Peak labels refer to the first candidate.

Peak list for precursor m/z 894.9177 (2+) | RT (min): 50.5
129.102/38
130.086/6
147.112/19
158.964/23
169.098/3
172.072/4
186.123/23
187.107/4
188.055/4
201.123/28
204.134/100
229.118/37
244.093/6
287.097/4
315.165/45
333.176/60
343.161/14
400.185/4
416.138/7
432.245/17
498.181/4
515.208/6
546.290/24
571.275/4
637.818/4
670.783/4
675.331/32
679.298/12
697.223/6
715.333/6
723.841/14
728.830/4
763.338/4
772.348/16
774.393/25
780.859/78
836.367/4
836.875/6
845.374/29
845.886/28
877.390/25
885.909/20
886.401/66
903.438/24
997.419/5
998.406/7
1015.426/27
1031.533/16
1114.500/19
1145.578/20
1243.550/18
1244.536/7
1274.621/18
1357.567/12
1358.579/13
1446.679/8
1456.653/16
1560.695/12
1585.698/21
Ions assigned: 147.112: y1 +K, 204.134: y2 +G, 333.176: y3 +E, 432.245: y4 +V, 546.290: y5 +N, 675.331: y6 +E, 774.393: y7 +V, 903.438: y8 +Q[+0.9840], 1031.533: y9 +K, 1145.578: y10 +N, 1274.621: y11 +E, 637.818: y11 2+, 1446.679: y13 +GD, 723.841: y13 2+, 1560.695: y14 +N, 780.859: y14 2+, 845.374: y15 2+ +E, 229.118: b2 +VE, 343.161: b3 +N, 400.185: b4 +G, 515.208: b5 +D, 886.401: b8 +ENK, 1015.426: b9 +Q[+0.9840], 1114.500: b10 +V, 1243.550: b11 +E, 1357.567: b12 +N, 679.298: b12 2+, 1456.653: b13 +V, 728.830: b13 2+, 1585.698: b14 +E, 129.102: y1-H2O, 130.086: y1-NH3, 186.123: y2-H2O, 187.107: y2-NH3, 715.333: y13-NH3 2+, 772.348: y14-NH3 2+, 836.367: y15-H2O 2+, 836.875: y15-NH3 2+, 498.181: b5-NH3, 997.419: b9-H2O, 998.406: b9-NH3, 670.783: b12-NH3 2+, 201.123: a2, 315.165: a3, 885.909: precursor-H2O 2+, 172.072: int. NG, 244.093: int. EN, 287.097: int. NGD, 416.138: int. ENGD, 1358.579: b12 iso1
Top candidate: VENGDENKQ[+0.9840]VENVEGK
Estimated confidence: 99%
Mods: deamidation on Q9
Molecular formula: C72H117N21O32
Calculated mass: 1787.8174 Da
Precursor mass error: +2.0 ppm
Intensity explained: 91%
Precursor neutral mass: 1787.821 Da
Order not shown by the fragments: none

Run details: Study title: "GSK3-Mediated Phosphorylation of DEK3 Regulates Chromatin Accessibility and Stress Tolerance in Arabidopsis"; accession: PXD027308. The sample analysed here came from Arabidopsis thaliana. The sample: material: seedling nuclei; time: 10 days old; genotype: DEK3 T313A-GFP (phospho-null); treatment: GFP immunoprecipitation; extract: anti-GFP pull-down of cross-linked nuclear extract. Peptides were produced with trypsin as the protease. Fragmentation was carried out by HCD, with Q Exactive as the instrument.